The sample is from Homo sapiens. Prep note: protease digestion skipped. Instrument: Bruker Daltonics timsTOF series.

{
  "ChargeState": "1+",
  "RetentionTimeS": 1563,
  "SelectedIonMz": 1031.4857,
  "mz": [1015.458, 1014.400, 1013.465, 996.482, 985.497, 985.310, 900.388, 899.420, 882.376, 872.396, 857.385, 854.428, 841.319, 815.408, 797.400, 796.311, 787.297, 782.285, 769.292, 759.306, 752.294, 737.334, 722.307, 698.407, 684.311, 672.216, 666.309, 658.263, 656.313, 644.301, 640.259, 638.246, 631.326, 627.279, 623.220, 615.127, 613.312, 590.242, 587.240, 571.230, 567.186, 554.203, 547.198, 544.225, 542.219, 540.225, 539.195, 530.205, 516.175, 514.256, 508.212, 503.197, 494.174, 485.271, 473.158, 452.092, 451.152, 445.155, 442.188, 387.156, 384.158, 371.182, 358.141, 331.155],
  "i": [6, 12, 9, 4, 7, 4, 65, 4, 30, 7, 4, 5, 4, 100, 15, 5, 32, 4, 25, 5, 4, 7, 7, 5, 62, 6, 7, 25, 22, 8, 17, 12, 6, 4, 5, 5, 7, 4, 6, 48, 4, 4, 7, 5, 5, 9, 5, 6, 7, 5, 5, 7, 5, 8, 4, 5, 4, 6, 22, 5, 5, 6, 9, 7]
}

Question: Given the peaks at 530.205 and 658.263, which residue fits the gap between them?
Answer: The observed gap, 128.058, agrees with the residue mass of glutamine (Q), 128.059.

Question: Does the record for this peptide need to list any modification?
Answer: Negative.

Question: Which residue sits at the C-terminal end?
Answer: It is leucine or isoleucine (L/I).

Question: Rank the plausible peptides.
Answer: SEPSEQELL
Probability: 99%

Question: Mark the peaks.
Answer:
- PSEQ internal, 442.188
- b5, 530.205
- PSEQE internal, 571.230
- y5-H2O, 613.312
- y5, 631.326
- b6-H2O, 640.259
- b6, 658.263
- PSEQEL internal, 684.311
- a7, 759.306
- b7-H2O, 769.292
- b7, 787.297
- y7-H2O, 797.400
- y7, 815.408
- a8, 872.396
- b8-H2O, 882.376
- b8, 900.388
- parent-H2O, 1013.465

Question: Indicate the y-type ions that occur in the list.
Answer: y5 and y7.

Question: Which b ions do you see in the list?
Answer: b5, b6, b7 and b8.

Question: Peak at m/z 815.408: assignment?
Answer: m/z 815.408: y7, the last 7 residues (PSEQELL), charge 1+.